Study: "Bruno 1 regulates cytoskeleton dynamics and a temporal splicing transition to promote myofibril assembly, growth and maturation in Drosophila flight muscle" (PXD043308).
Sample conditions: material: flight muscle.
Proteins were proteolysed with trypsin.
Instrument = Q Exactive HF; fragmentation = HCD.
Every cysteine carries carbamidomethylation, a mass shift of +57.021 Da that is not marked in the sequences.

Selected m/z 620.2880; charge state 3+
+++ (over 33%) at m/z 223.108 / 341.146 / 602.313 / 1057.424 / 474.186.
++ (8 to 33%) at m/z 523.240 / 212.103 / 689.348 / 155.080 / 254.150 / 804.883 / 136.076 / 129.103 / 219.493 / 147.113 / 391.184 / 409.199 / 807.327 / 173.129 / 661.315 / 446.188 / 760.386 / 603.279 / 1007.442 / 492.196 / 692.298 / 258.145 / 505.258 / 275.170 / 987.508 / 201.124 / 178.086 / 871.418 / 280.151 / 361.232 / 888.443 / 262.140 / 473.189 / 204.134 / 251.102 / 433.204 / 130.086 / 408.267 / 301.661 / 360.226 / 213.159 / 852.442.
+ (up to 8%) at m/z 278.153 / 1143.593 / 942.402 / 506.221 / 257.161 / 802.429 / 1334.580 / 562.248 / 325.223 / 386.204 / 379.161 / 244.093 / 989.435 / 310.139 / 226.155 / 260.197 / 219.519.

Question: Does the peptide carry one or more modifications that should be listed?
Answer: No, nothing to report.

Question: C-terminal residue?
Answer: K, lysine.

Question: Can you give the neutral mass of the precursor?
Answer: From (m/z − 1.00728) × 3 we get 1857.842 Da.

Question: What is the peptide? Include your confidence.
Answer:
* SYSGREFDDLSPTEQK [99%]

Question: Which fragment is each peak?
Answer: {"y1": 147.11, "y2": 275.17, "y4": 505.26, "y5": 602.31, "y5^2": 301.66, "y6": 689.35, "y7": 802.43, "y14^2": 804.88, "b2": 251.10, "b8": 942.40, "b9": 1057.42, "y1-H2O": 129.10, "y1-NH3": 130.09, "y2-H2O": 257.16, "y2-NH3": 258.15, "y3-H2O": 386.20, "a2": 223.11, "a3": 310.14, "imm. Y": 136.08}

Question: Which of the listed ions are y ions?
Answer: y1, y2, y4, y5, y6, y7 and y14.

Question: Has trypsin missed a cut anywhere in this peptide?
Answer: 1 altogether: after R5.

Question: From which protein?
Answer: Calcium-transporting ATPase sarcoplasmic/endoplasmic reticulum type (SERCA, P22700), residues 652 to 667.

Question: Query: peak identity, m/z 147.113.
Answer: m/z 147.113 = y1; the last residue (K), charge 1+.